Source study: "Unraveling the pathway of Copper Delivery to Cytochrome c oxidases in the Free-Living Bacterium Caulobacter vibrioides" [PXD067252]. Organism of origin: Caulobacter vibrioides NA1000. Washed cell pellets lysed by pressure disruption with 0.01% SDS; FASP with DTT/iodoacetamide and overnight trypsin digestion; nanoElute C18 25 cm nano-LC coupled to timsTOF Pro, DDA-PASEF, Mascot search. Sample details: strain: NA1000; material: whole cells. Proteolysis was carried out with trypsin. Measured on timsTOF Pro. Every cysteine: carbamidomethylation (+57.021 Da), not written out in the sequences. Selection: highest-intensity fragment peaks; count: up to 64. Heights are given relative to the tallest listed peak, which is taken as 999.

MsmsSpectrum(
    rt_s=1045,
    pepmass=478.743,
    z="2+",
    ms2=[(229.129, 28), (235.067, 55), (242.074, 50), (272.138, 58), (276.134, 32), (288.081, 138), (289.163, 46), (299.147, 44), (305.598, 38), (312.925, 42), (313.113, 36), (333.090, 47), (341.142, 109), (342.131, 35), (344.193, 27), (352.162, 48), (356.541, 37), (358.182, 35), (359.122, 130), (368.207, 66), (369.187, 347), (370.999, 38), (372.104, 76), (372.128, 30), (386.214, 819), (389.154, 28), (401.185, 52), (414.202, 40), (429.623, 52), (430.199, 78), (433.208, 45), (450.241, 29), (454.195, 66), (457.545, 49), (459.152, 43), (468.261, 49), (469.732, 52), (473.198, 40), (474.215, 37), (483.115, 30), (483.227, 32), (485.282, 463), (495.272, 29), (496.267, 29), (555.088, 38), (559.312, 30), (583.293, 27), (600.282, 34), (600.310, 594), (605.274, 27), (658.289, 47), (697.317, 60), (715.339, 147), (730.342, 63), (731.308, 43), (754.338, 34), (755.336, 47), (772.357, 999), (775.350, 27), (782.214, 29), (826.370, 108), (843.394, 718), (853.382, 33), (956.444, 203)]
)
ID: LAGDDVPNR
Estimated probability: 0.99
Explained intensity: 69%
Bond coverage: 7 of 8
Species: Caulobacter vibrioides
Precursor neutral mass: 955.471 Da
Fragment matches: {"272.138": "y2-NH3", "288.081": "int(GDD)", "289.163": "y2", "359.122": "int(AGDD)", "369.187": "y3-NH3", "386.214": "y3", "454.195": "b5-H2O", "468.261": "y4-NH3", "469.732": "precursor-H2O 2+", "485.282": "y4", "600.310": "y5", "715.339": "y6", "755.336": "y7-NH3", "772.357": "y7", "826.370": "y8-NH3", "843.394": "y8"}